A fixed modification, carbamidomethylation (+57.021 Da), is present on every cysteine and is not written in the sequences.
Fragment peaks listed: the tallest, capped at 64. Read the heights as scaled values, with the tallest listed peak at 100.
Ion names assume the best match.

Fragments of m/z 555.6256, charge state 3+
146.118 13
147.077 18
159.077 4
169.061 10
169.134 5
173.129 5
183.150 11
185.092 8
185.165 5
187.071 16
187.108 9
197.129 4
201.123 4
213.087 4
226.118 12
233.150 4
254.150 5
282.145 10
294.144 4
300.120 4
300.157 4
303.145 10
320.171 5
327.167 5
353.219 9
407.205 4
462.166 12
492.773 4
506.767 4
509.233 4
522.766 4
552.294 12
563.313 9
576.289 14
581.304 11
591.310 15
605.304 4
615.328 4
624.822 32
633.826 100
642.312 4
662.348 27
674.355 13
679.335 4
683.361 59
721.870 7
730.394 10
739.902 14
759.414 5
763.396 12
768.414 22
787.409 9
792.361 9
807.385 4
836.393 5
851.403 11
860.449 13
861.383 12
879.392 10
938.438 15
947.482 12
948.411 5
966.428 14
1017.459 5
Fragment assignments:
159.08  a2
169.06  b2-18
185.09  internal SP
187.07  b2
187.11  y2-18
282.15  b3-18
300.16  b3
320.17  internal YR
407.21  internal YRS
552.29  y10^2
591.31  y5
624.82  y11-18^2
633.83  y11^2
662.35  y6
674.36  y12-18^2
683.36  y12^2
721.87  b13-18^2
739.90  y13^2
759.41  y14-18^2
763.40  y7
768.41  y14^2
787.41  b7-18
860.45  y8
947.48  y9
Proposed peptides:
#1 EGLVYRSPTATREVS (confidence 0.99)
PTMs: none
Chemical formula: C71H117N21O25
Monoisotopic mass: 1663.8529 Da
Mass error: +1.2 ppm
Intensity explained: 58%
Bonds covered: 10 of 14
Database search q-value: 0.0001
From protein: Telomere length regulation protein TEL2 homolog (Telo2, Q9DC40)
Taxon: Mus musculus
Observed mass: 1663.855 Da

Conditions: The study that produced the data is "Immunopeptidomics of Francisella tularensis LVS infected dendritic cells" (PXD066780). MHC-II (I-Ab) complexes were immunoprecipitated with Y-3P antibody, acid-eluted and cleaned by SCX and C18 solid-phase extraction. Bacterial pellets were lysed in SDC and digested with Lys-C/trypsin. Nano-LC C18 reversed phase with positive-mode HCD DDA on a Q Exactive. Digestion: none; peptides measured without protease treatment. The spectra were recorded on Q Exactive.